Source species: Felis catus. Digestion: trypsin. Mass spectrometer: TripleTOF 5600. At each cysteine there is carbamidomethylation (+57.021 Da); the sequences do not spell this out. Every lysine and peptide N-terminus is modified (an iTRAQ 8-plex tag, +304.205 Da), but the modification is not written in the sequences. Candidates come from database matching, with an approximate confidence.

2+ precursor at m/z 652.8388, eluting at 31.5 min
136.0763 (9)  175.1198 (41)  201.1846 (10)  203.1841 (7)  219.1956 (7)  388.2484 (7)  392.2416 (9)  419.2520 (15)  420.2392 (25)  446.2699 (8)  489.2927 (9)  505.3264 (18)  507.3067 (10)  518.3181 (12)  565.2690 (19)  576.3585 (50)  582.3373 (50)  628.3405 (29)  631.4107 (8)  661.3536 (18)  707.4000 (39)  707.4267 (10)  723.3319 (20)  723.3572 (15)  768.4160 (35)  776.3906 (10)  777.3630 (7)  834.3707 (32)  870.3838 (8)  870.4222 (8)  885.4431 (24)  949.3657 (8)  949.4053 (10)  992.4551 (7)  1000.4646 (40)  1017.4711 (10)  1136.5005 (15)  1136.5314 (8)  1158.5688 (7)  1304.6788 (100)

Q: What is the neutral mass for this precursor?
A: It comes to 1303.663 Da, via (m/z − 1.00728) × 2.

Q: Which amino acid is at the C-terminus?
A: R = arginine.

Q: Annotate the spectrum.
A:
ion	m/z
y(1)	175.1198
y(4)	582.3373
y(7)	885.4431
b(1)	420.2392
b(4)	723.3572
b(5)	870.4222
b(6)	1017.4711
a(1)	392.2416
parent	1304.6788

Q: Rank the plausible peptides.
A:
- DSTDFFIR (confidence 98%)

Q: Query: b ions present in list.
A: b1, b4, b5 and b6.

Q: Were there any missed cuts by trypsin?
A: None.